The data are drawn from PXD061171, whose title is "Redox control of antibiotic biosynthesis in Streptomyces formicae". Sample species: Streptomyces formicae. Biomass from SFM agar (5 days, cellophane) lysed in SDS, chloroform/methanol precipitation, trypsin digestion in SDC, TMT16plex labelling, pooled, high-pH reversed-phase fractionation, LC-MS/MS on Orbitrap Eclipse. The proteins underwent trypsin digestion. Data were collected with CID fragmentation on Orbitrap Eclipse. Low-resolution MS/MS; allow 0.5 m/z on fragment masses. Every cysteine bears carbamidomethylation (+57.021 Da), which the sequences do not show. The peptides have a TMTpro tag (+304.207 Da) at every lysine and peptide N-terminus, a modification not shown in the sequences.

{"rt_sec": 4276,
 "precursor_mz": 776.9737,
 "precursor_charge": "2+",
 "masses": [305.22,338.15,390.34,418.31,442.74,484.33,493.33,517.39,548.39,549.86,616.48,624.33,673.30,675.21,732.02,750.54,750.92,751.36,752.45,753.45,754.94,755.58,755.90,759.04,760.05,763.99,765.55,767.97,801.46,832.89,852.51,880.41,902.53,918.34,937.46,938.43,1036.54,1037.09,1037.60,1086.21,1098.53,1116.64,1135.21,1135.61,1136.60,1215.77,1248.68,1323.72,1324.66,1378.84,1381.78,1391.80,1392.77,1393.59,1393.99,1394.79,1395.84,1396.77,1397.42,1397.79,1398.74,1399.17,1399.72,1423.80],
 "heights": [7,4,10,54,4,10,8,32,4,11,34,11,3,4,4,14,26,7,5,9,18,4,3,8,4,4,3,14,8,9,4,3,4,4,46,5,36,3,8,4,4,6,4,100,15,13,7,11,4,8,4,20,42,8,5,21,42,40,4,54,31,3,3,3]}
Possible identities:
1. IVVGQTTIVYR - firm, 99%
Modified residues: only the fixed ones
Chemical formula: C65[13C]7H122N16[15N]2O19
Calculated mass: 1551.9309 Da
Explained intensity: 43%
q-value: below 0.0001
Protein: Adenylate cyclase (KY5_4103c, A0A291QBN7)
Observed mass: 1551.933 Da
Residues whose order the peaks leave open: T7-I8
Labelled peaks: y(10) 1135.61, b(1) 418.31, y(8) 937.46, y(9) 1036.54, b(3) 616.48, b(2) 517.39, y(10) iso1 1136.60, precursor-H2O²⁺ 767.97, b(9) 1215.77, a(1) 390.34, b(10) 1378.84, b(5) 801.46, b(8) 1116.64, y(8) iso1 938.43, b(6) 902.53, y(2) 338.15, y(7) 880.41, b(4) 673.30